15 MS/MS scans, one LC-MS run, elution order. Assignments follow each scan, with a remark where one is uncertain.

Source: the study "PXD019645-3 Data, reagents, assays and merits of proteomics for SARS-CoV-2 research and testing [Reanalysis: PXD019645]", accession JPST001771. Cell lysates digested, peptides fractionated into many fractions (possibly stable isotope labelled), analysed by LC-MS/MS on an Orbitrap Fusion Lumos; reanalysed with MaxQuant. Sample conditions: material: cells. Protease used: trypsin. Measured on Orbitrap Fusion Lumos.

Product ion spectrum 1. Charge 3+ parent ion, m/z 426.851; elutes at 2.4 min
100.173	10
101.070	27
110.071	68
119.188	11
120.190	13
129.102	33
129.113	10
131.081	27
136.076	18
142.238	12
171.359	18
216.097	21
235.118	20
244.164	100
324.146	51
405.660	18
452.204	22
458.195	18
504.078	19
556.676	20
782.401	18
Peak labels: no ion series assigned
Matches: not identified
Neutral mass: 1277.531 Da

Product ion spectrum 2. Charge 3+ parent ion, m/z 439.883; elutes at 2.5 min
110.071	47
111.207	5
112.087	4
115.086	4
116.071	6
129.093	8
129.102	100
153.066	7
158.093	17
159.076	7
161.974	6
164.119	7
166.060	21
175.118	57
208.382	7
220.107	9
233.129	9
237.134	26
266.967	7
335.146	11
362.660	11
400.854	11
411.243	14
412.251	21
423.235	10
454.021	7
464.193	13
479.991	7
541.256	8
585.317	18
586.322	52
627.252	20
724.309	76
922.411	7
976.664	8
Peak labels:
110.071,imm. H
112.087,imm. R-NH3
158.093,y1-NH3
159.076,internal-TG
175.118,y1
237.134,b2
335.146,y2
362.660,y5++
464.193,y3
541.256,y9++
627.252,y4
724.309,y5
Matches:
#1 VHTGAKPYEC[+57.0215]R (fairly high)
Chemical formula: C56H88N18O17S
Matched intensity: 46%
Neutral mass: 1316.627 Da
Order not fixed by the main ion series: V1-H2, T3-K6

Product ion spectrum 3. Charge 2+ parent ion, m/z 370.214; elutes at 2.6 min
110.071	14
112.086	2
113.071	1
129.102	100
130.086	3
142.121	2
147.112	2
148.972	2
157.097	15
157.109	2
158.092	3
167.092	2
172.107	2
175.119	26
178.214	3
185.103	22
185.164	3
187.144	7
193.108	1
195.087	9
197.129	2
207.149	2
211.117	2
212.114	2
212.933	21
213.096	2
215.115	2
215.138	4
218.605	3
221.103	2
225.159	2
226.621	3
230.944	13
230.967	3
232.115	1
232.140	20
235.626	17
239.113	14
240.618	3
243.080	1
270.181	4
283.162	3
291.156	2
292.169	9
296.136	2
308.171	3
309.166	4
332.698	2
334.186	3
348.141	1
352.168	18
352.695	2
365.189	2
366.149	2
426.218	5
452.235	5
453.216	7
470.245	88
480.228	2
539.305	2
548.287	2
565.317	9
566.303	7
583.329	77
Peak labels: no ion series assigned
Matches: no reliable match
Neutral mass: 738.413 Da

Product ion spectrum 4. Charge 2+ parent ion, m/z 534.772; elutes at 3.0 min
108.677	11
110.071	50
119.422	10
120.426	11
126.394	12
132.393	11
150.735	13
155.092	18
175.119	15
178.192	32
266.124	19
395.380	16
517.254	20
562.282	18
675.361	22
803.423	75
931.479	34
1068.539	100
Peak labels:
110.071,imm. H
175.119,y1
266.124,b2
562.282,y4
675.361,y5
803.423,y6
931.479,y7
1068.539,precursor
Matches:
#1 HQQLQQMR (fairly high)
Chemical formula: C43H73N17O13S
Matched intensity: 68%
Neutral mass: 1067.529 Da
Order not fixed by the main ion series: Q5-M7

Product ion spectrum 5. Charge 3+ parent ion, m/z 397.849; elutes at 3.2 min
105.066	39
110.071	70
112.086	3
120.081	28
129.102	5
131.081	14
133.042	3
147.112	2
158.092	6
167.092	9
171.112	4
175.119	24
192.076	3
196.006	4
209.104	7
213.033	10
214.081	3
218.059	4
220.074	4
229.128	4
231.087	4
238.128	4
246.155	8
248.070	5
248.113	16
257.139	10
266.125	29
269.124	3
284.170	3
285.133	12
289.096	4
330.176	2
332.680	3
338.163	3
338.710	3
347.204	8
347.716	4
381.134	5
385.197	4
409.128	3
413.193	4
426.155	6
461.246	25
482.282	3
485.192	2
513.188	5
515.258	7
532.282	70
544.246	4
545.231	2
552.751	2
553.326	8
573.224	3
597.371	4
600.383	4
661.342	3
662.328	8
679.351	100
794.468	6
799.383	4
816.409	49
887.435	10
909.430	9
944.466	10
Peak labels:
110.071,imm. H
112.086,imm. R-NH3
120.081,imm. F
133.042,imm. C(cam)
158.092,y1-NH3
175.119,y1
209.104,internal-AH
218.059,internal-C[+57.0215]G
220.074,a2
229.128,y2-NH3
246.155,y2
248.070,b2
257.139,internal-HF-CO
266.125,internal-GAH
285.133,internal-HF
289.096,internal-C[+57.0215]GA
330.176,y3-NH3
347.204,y3
413.193,internal-GAHF
426.155,internal-C[+57.0215]GAH
461.246,y4
485.192,a5
513.188,b5
515.258,y5-NH3
532.282,y5
552.751,y10++
661.342,y6-H2O
662.328,y6-NH3
679.351,y6
799.383,y7-NH3
816.409,y7
944.466,y9
Matches:
#1 SC[+57.0215]GAHFANTAR (high)
Chemical formula: C48H74N18O16S
Matched intensity: 72%
Neutral mass: 1190.525 Da
Order not fixed by the main ion series: G3-A4

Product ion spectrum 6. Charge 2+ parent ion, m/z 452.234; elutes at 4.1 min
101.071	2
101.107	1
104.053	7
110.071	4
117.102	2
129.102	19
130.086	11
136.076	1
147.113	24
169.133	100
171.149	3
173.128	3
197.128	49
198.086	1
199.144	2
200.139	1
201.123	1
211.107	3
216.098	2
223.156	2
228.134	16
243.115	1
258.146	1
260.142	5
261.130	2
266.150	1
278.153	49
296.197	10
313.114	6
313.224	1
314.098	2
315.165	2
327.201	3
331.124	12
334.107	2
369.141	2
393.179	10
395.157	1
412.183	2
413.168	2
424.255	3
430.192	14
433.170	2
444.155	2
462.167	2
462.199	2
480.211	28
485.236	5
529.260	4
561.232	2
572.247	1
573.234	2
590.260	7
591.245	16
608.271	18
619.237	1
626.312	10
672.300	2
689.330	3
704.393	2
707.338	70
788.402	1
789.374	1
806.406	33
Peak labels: no ion series assigned
Matches: not identified
Neutral mass: 902.453 Da

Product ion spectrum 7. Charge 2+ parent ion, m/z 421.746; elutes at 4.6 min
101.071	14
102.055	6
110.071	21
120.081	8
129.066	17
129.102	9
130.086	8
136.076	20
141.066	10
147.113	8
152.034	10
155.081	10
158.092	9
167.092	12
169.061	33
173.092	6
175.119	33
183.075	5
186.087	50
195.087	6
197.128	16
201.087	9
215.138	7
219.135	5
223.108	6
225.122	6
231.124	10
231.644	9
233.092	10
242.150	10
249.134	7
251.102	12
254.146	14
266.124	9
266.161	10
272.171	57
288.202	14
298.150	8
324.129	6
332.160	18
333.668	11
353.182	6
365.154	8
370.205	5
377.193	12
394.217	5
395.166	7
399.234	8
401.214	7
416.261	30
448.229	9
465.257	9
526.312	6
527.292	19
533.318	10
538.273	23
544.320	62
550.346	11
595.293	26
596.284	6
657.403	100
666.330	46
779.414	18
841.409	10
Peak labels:
101.071,imm. Q
158.092,a2
169.061,b2-NH3
175.119,y1
186.087,b2
288.202,y2
370.205,internal-QLQ
399.234,y3-NH3
416.261,y3
526.312,y4-H2O
527.292,y4-NH3
544.320,y4
657.403,y5
Matches:
#1 GQLQQLR (fairly high)
Chemical formula: C35H63N13O11
Matched intensity: 39%
Neutral mass: 841.477 Da
Order not fixed by the main ion series: G1-Q2

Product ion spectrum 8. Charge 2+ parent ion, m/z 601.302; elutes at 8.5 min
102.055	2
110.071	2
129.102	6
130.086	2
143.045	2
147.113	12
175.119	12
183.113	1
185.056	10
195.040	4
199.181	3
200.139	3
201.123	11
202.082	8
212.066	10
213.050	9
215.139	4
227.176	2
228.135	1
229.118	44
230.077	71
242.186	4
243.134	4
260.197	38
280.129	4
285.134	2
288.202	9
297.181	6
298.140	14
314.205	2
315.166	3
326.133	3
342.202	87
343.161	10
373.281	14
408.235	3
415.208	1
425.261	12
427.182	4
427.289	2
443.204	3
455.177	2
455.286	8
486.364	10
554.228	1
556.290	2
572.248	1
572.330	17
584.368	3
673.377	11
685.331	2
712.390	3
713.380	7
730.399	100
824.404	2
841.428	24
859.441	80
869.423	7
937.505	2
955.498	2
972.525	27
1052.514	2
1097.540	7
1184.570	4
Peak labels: no ion series assigned
Matches: unidentified
Neutral mass: 1200.589 Da

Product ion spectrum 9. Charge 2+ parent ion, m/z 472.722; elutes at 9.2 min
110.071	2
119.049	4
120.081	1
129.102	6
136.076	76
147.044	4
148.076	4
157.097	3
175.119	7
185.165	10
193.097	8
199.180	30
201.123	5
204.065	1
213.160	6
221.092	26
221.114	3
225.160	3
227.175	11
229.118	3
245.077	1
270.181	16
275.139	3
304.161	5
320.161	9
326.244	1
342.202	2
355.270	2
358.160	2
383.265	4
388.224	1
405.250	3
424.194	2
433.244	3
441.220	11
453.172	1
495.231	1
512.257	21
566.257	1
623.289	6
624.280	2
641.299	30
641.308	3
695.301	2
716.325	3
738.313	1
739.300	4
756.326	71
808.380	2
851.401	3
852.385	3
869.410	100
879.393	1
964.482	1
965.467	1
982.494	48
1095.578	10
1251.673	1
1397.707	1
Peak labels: no ion series assigned
Matches: unidentified
Neutral mass: 943.429 Da

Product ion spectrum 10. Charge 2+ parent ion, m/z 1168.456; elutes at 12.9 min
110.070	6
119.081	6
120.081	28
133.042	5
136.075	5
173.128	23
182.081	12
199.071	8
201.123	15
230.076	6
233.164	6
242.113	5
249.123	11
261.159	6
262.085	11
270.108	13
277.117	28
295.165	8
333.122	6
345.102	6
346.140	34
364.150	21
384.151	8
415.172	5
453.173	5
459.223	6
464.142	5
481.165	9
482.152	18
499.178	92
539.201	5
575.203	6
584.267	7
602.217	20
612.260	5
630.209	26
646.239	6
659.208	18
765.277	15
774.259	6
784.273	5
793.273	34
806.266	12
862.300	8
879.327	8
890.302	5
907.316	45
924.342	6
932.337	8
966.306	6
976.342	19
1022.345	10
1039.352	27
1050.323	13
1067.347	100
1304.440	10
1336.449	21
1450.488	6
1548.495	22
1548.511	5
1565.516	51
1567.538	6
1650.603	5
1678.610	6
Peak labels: no ion series assigned
Matches: unidentified
Neutral mass: 2334.897 Da

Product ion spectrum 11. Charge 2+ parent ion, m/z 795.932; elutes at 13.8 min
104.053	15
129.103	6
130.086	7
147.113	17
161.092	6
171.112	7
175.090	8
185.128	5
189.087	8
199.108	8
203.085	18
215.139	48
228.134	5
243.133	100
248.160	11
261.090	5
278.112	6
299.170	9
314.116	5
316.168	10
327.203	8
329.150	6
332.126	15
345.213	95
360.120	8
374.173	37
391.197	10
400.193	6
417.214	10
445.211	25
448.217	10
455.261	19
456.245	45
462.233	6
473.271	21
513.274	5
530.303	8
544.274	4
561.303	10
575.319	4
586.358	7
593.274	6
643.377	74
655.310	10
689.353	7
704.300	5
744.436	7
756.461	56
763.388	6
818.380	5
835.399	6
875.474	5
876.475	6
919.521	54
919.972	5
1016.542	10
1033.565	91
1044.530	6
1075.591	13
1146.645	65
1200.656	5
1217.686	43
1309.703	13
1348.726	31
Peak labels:
104.053,imm. M
129.103,y1-H2O
130.086,y1-NH3
147.113,y1
171.112,internal-LG
175.090,internal-MA-CO
185.128,internal-AL
199.108,internal-PT
203.085,internal-MA
215.139,a2
228.134,internal-LN
243.133,b2
248.160,y2
261.090,internal-EM
278.112,internal-NY
299.170,internal-ALN
314.116,internal-EMA-H2O
316.168,internal-MAL
327.203,y3-H2O
332.126,internal-EMA
345.213,y3
374.173,b3
391.197,internal-LNY
417.214,a4
445.211,b4
448.217,internal-NYLG
455.261,y4-H2O
456.245,y4-NH3
462.233,internal-ALNY
473.271,y4
586.358,y5
643.377,y6
655.310,b6-NH3
756.461,y7
818.380,b7-NH3
835.399,b7
919.521,y8
1016.542,y9-NH3
1033.565,y9
1146.645,y10
1200.656,y11-NH3
1217.686,y11
1348.726,y12
Matches:
#1 LEMALNYLGIQPTK (high)
Chemical formula: C72H119N17O21S
Matched intensity: 88%
Neutral mass: 1589.849 Da
Order not fixed by the main ion series: L1-E2

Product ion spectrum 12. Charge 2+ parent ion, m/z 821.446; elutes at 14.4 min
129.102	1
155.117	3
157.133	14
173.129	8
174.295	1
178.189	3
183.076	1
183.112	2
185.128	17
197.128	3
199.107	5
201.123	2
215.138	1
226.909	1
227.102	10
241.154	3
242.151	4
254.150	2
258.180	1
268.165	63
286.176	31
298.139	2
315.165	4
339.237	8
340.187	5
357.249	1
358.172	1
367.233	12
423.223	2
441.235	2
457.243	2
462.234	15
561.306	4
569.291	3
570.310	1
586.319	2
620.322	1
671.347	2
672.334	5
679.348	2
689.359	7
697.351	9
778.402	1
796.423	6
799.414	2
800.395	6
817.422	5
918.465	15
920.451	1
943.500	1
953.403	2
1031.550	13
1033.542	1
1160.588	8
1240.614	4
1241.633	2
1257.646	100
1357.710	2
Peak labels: no ion series assigned
Matches: not identified
Neutral mass: 1640.877 Da

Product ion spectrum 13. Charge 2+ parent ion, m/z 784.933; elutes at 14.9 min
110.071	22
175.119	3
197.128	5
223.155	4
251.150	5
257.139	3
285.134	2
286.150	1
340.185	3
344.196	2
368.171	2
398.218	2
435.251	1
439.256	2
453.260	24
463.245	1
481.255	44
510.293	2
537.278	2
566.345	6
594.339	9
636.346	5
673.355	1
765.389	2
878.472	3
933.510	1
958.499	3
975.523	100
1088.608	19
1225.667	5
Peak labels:
110.071,imm. H
175.119,y1
197.128,internal-VP
223.155,internal-HL-CO
251.150,internal-HL
344.196,b3
453.260,a4
463.245,b4-H2O
481.255,b4
566.345,a5
594.339,b5
958.499,y8-NH3
975.523,y8
1088.608,y9
1225.667,y10
Matches:
#1 FVPHLGRM[+15.9949]GNLRR (fairly high)
Chemical formula: C68H113N25O16S
Matched intensity: 89%
Neutral mass: 1567.851 Da
Order not fixed by the main ion series: F1-P3, G6-R12

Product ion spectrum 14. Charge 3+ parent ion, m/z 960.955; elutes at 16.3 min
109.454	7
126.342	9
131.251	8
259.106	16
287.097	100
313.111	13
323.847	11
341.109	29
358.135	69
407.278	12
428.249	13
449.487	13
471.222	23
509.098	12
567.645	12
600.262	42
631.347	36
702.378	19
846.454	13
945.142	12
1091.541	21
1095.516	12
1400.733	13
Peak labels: no ion series assigned
Matches: no peptide assigned
Neutral mass: 2879.843 Da

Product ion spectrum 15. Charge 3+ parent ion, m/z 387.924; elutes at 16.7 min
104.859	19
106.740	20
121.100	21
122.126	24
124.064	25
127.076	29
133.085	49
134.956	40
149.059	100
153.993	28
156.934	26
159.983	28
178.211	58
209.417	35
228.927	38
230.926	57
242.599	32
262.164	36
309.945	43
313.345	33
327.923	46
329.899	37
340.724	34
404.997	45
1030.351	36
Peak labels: no ion series assigned
Matches: unidentified
Neutral mass: 1160.750 Da